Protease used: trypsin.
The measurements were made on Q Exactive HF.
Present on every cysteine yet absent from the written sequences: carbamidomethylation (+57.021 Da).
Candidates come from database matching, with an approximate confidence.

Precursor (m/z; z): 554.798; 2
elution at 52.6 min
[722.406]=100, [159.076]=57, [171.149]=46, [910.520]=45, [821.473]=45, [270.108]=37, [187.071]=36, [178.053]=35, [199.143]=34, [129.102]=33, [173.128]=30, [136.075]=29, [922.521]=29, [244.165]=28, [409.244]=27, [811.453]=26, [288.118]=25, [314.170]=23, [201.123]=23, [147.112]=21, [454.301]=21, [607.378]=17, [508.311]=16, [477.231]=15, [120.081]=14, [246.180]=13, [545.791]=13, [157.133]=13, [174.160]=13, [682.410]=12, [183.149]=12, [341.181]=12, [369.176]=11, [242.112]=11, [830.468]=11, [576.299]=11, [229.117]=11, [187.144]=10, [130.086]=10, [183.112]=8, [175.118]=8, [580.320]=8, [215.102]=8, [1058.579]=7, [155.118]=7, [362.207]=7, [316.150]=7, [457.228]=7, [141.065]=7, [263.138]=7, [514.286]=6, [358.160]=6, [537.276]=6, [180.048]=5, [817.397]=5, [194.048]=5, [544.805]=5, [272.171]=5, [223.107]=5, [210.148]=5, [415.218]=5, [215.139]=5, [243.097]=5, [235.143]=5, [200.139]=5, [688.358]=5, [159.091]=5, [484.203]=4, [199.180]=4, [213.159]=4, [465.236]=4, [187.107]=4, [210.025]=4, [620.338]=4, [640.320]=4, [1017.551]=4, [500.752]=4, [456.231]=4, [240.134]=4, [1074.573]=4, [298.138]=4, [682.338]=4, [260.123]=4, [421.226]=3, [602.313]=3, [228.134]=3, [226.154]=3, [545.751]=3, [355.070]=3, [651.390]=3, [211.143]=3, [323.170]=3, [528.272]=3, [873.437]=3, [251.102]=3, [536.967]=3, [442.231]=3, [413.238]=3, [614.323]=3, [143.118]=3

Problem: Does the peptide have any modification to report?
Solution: No, none.

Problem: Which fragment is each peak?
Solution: 147.112 [y1 +K], 246.180 [y2 +V], 409.244 [y3 +Y], 508.311 [y4 +V], 607.378 [y5 +V], 722.406 [y6 +D], 821.473 [y7 +V], 922.521 [y8 +T], 187.071 [b2 +DA], 288.118 [b3 +T], 129.102 [y1-H2O], 130.086 [y1-NH3], 270.108 [b3-H2O], 369.176 [b4-H2O], 484.203 [b5-H2O], 682.338 [b7-H2O], 159.076 [a2], 260.123 [a3], 545.791 [p-H2O²⁺], 298.138 [TVD-H2O internal], 314.170 [VDV internal], 316.150 [TVD internal], 362.207 [VVY internal], 413.238 [VDVV internal], 415.218 [TVDV internal], 477.231 [DVVY internal], 136.075 [Imm-Y]

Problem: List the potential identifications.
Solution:
  DATVDVVYVK | 0.99

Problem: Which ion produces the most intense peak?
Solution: m/z 722.406 is assigned as y6, that is, the last 6 residues (DVVYVK), charge 1+.

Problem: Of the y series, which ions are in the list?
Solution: y1, y2, y3, y4, y5, y6, y7 and y8.